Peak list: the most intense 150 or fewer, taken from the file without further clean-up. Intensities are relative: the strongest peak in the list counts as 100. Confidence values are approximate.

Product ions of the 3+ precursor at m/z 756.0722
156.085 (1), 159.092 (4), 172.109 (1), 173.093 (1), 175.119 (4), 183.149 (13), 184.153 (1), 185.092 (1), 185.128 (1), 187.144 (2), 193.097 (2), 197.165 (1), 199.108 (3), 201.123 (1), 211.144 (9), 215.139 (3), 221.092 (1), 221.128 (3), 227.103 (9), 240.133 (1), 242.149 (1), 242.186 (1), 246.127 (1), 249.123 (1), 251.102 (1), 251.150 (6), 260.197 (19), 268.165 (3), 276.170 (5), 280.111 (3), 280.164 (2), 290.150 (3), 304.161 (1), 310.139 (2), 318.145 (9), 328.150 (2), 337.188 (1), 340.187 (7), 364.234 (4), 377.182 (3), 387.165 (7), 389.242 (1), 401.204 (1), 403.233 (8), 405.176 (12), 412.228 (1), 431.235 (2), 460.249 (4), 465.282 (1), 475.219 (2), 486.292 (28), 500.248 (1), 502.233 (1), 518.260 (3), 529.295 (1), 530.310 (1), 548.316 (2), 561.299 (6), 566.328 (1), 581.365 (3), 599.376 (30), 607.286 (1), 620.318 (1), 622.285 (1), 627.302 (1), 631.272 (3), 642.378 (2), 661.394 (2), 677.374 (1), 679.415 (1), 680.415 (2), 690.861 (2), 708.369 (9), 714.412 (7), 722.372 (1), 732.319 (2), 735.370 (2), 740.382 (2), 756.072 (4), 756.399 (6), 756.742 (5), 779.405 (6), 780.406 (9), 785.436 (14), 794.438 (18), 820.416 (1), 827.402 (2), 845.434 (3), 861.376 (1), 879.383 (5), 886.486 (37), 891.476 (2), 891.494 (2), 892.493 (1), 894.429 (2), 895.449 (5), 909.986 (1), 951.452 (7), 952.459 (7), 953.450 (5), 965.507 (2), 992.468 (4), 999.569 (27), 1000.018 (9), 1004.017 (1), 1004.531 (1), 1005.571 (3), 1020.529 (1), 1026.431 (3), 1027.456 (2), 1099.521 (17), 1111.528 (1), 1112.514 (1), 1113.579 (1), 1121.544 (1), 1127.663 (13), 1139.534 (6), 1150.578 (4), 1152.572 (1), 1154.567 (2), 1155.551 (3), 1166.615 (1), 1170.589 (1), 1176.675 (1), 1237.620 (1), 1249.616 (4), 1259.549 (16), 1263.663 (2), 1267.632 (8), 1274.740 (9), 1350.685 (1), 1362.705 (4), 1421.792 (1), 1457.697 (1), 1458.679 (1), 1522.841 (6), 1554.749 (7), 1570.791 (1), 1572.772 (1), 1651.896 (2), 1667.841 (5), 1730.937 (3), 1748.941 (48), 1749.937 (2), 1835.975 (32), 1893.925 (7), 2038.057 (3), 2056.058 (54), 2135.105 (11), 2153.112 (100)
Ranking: {"LPGYSPETFFKLTADLPELK": "very high"}
Precursor error: +0.7 ppm | Share of listed intensity explained: 69% | Backbone bonds with an ion: 17 of 19 | Protein match: Vitellogenin (NEMVEDRAFT_v1g205229, A7S177) | Taxon: Nematostella vectensis | Observed mass: 2265.195 Da
Annotation:
y19+ 2153.112
y18+ 2056.058
y15+ 1748.941
y8+ 886.486
y16+ 1835.975
y5+ 599.376
y4+ 486.292
y9+ 999.569
y2+ 260.197
y7+ 785.436
a2+ 183.149
y10+ 1127.663
int(PGYS) 405.176
y19-H2O+ 2135.105
int(PGY) 318.145
y17++ 1000.018
int(PE) 227.103
y11+ 1274.740
b2+ 211.144
a4+ 403.233
b11+ 1267.632
int(LPE) 340.187
b10+ 1139.534
y13+ 1522.841
int(FK) 276.170
b15+ 1667.841
b9+ 992.468
parent+++ 756.072
b12-H2O+ 1362.705
b11-H2O+ 1249.616
y15-H2O+ 1730.937
int(PE-CO) 199.108
int(PGYSPE) 631.272
b3+ 268.165
y18-H2O+ 2038.057
y5-H2O+ 581.365
int(TF-CO) 221.128
int(LT) 215.139
b5+ 518.260
int(PET) 328.150
b8-H2O+ 827.402
b12++ 690.861
int(GY-CO) 193.097
int(PET-H2O) 310.139
int(PETF) 475.219
int(LT-CO) 187.144
y14+ 1651.896
y15+ iso1 1749.937
b4+ 431.235
int(PETFF) 622.285
int(YS) 251.102
y16-NH3++ 909.986
y12+ 1421.792
int(TF) 249.123
int(LTAD) 401.204
a2+ iso1 184.153
b18++ 1004.017
y2-H2O+ 242.186
int(SP) 185.092
b5-H2O+ 500.248
int(GY) 221.092
y3+ 389.242
int(TA) 173.093

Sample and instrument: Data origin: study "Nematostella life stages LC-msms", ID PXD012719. Sample source (organism): Nematostella vectensis. Proteins were proteolysed with trypsin. Measured on Q Exactive. The peak lists were processed by MaxQuant, which moves fragments of known charge to their 1+ m/z.